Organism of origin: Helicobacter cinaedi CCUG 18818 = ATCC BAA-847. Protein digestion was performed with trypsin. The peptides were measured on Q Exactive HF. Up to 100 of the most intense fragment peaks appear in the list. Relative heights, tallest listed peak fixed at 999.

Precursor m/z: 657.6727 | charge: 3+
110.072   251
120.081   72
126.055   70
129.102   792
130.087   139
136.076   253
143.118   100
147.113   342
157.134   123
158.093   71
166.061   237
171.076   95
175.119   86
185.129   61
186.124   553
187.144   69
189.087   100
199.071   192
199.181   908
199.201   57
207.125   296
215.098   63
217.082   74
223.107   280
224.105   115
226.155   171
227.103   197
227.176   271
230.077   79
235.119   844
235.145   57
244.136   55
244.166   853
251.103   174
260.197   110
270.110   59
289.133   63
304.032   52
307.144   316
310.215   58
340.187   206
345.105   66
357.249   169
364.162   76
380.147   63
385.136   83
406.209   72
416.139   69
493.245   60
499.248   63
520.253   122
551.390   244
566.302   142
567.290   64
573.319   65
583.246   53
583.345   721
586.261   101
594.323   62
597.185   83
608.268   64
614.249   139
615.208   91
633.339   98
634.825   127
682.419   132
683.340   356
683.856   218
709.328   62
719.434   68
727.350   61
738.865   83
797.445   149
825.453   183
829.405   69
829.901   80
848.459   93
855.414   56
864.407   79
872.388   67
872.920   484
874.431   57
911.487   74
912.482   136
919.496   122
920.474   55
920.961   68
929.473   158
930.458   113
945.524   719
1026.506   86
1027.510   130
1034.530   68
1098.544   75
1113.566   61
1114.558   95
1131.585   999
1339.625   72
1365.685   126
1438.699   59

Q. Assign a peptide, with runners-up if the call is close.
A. ILSYEPHPDASKLNVC[Carbamidomethyl]K
Confidence: very high
Lower-ranked matches: none found

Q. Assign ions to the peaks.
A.
imm. H 110.07
y1-H2O 129.10
y1-NH3 130.09
imm. Y 136.08
y1 147.11
a2 199.18
b2 227.18
y2-H2O 289.13
y2 307.14
internal EPH 364.16
internal SYE 380.15
y3 406.21
internal PDASK 499.25
y4 520.25
y10^2 566.30
y5 633.34
y11^2 634.83
y13-H2O^2 738.87
y14^2 829.41
y14^2 iso1 829.90
y7 848.46
y15-NH3^2 864.41
y15^2 872.92
y8 919.50
y16-NH3^2 920.96
y16^2 929.47
y9 1034.53
y10-H2O 1113.57
y10-NH3 1114.56
y10 1131.59
y12 1365.69

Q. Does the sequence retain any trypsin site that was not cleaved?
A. The chain stayed uncut after K12, which makes 1.